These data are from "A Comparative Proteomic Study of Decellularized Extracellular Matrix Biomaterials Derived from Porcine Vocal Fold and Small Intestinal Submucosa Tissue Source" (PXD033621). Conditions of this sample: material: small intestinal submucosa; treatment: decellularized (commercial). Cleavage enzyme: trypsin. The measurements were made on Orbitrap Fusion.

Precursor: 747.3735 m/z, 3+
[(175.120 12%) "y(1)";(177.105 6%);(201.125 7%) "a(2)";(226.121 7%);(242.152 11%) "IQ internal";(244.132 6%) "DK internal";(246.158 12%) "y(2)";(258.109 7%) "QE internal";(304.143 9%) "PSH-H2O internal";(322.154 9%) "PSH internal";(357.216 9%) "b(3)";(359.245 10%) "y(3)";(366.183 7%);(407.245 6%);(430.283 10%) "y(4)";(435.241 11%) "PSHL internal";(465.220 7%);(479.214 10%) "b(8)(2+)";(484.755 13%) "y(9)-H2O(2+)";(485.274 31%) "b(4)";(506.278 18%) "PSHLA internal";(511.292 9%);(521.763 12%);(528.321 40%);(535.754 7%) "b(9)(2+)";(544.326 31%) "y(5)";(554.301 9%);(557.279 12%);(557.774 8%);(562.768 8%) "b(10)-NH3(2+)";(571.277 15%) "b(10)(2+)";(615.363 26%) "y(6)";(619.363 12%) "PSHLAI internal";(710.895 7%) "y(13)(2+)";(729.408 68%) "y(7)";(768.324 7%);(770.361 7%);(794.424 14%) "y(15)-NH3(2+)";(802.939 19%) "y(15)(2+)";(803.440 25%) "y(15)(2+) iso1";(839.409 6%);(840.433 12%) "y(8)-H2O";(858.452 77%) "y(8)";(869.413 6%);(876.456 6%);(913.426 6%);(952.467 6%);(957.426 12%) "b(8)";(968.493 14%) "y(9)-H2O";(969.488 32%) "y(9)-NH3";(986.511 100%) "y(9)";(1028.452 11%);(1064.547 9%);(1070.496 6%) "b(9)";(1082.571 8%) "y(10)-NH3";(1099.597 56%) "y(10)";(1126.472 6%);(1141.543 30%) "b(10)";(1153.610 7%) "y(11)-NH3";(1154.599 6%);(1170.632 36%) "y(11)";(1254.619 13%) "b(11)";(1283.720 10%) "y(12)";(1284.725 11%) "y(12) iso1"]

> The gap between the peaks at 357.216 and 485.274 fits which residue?
The gap comes to 128.058. The residue that fits is glutamine (Q), residue mass 128.059.

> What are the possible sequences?
IDKQC(+47.98)PSHLAIQENANALAR [fairly confident]

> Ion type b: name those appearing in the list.
b3, b4, b8, b9, b10 and b11.

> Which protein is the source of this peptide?
Fructose-bisphosphate aldolase (ALDOB, A0A286ZZC9), residues 154 to 173 (other genes whose proteins hold it: 1).

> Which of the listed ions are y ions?
y1, y2, y3, y4, y5, y6, y7, y8, y9, y10, y11, y12, y13 and y15.